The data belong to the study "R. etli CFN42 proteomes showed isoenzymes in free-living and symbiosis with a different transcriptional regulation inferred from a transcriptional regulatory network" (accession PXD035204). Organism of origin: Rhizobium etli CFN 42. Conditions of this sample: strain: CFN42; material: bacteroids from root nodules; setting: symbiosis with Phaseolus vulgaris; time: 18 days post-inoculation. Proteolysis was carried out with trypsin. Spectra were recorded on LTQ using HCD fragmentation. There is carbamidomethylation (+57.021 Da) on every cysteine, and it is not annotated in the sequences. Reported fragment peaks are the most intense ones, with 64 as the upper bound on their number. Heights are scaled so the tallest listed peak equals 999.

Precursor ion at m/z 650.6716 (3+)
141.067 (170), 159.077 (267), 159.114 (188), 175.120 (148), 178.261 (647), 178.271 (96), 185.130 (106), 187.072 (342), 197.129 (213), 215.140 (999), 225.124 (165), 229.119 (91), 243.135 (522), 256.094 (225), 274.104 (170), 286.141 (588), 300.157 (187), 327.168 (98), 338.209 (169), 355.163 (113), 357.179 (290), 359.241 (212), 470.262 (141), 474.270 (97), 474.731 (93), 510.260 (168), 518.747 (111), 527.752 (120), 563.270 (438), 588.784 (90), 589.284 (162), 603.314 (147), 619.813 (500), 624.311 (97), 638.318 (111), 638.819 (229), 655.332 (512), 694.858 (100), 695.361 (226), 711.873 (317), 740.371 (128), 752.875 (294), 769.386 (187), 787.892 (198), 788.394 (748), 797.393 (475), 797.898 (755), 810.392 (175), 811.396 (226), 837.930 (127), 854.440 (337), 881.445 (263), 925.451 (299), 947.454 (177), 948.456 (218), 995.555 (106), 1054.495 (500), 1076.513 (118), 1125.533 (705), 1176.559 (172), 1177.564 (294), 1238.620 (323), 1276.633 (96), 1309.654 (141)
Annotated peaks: 175.120 = y1+ | 359.241 = y3+ | 474.270 = y4+ | 603.314 = y5+ | 740.371 = y6+ | 797.393 = y7+ | 925.451 = y8+ | 1054.495 = y9+ | 527.752 = y9++ | 1125.533 = y10+ | 563.270 = y10++ | 1238.620 = y11+ | 619.813 = y11++ | 1309.654 = y12+ | 655.332 = y12++ | 711.873 = y13++ | 769.386 = y14++ | 797.898 = y15++ | 854.440 = y16++ | 243.135 = b2+ | 518.747 = y9-H2O++ | 225.124 = b2-H2O+ | 338.209 = b3-H2O+ | 510.260 = b5-H2O+ | 215.140 = a2+ | 185.130 = internal-LA | 229.119 = internal-DL | 286.141 = internal-LGD | 300.157 = internal-DLA | 357.179 = internal-GDLA
Candidates, best first:
1) ELLGDLALAEQGHEDIAR, 99%
Mods: none
Molecular formula: C83H136N24O30
Calculated monoisotopic mass: 1948.9854 Da
Mass error: +3.9 ppm
Matched intensity: 58%
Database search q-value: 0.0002
Protein match: Hypothetical conserved protein (RHE_CH00257, Q2KDK6)
Order not shown by the fragments: E1-L2, I16-A17
Probable second peptide in the scan: GESVADIVTQHWQTYGR [z=3] - 187.072 = b2+ | 274.104 = b3+ | 624.311 = y5+ | 810.392 = y6+ | 947.454 = y7+ | 1176.559 = y9+